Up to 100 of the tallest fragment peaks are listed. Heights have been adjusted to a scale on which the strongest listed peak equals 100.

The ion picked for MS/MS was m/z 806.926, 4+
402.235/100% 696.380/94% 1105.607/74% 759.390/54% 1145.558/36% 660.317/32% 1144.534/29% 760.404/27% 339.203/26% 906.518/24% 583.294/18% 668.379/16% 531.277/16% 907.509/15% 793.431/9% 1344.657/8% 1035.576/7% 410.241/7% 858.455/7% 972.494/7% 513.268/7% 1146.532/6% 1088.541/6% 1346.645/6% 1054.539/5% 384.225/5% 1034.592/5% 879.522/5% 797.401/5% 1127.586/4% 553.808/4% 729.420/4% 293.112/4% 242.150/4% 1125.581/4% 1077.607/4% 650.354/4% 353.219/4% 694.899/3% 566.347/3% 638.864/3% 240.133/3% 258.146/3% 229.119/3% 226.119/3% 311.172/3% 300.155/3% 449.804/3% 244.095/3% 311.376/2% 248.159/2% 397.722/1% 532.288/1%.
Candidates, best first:
1. RPGSANIPIQAIGLSLYESLGDNVVEEPGTK [99%]
Modifications: none
Elemental formula: C141H230N38O48
Intensity explained: 77%
Backbone bonds with an ion: 16 of 30
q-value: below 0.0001
From protein: Uncharacterized protein (SMACR_03263, A0A8S9A4U6)
Residues: 52-82
Taxon: Sordaria macrospora
Residues whose order the peaks leave open: R1-N6, I12-L14, S15-E18, S19-L20, G21-D22, P28-G29, T30-K31
Matched peaks:
229.119: VE internal
240.133: GLS-H2O internal
242.150: IQ internal
248.159: y2
258.146: GLS internal
293.112: YE internal
339.203: PIQ internal
384.225: y4-H2O
402.235: y4
410.241: PIQA internal
513.268: y5-H2O
531.277: y5
583.294: b6
660.317: y6
668.379: a7
694.899: b14(2+)
696.380: b7
729.420: b15-H2O(2+)
759.390: y7
793.431: b8
858.455: y8
906.518: b9
972.494: y9
1034.592: b10
1105.607: b11
1144.534: y11
1344.657: y13

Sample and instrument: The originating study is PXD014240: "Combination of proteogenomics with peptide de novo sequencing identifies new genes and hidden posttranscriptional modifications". The sample is from Sordaria macrospora. The sample: strain: R19027 (wild type); genotype: wild type; genome: PRJNA391581; material: mycelium; time: 7 days; medium: BMM liquid medium; method: trypsin digestion, pH 8. Cleaved with trypsin.